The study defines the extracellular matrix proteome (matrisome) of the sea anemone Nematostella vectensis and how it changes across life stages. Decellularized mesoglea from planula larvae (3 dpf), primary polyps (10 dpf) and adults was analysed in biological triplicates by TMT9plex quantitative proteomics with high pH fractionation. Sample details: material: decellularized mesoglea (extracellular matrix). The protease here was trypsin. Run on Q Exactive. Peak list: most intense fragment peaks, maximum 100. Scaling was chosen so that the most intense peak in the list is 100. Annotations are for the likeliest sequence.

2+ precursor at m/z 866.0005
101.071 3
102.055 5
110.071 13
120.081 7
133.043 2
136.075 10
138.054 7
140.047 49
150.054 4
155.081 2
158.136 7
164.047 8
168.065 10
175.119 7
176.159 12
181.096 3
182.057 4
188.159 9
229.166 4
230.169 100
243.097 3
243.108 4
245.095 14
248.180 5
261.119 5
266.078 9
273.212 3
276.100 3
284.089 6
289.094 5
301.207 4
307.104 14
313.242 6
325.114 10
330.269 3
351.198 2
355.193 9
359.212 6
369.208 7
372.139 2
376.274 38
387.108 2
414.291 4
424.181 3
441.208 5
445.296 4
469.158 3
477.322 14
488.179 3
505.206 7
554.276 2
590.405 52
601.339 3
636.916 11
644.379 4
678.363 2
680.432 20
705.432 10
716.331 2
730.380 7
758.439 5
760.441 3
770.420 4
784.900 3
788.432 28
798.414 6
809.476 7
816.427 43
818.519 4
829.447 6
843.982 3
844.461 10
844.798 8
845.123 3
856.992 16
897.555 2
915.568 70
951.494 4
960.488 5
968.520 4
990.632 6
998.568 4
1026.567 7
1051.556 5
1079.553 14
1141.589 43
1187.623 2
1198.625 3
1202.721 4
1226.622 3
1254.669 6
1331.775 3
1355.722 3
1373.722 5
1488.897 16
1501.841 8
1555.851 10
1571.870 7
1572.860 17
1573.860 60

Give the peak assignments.
376.274 y1 | 477.322 y2 | 590.405 y3 | 705.432 y4 | 818.519 y5 | 915.568 y6 | 636.916 y7^2 | 680.432 y8^2 | 1488.897 y9 | 809.476 y10^2 | 243.097 b2 | 372.139 b3 | 816.427 b5 | 1026.567 b7 | 1141.589 b8 | 1254.669 b9 | 1355.722 b10 | 678.363 b10^2 | 897.555 y6-H2O | 798.414 b5-H2O | 788.432 a5 | 998.568 a7 | 856.992 prec-H2O^2 | 102.055 immonium E | 230.169 tag ion

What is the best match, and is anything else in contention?
(+42.01)-AEESK(+229.16)PLDLTK(+229.16) - confident, 99%

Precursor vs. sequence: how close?
From the calculated m/z, 866.0007, an error of -0.2 ppm follows.

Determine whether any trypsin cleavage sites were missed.
Missed cleavages: none.

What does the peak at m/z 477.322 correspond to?
The ion at m/z 477.322 is y2, corresponding to the last 2 residues (TK), charge 1+.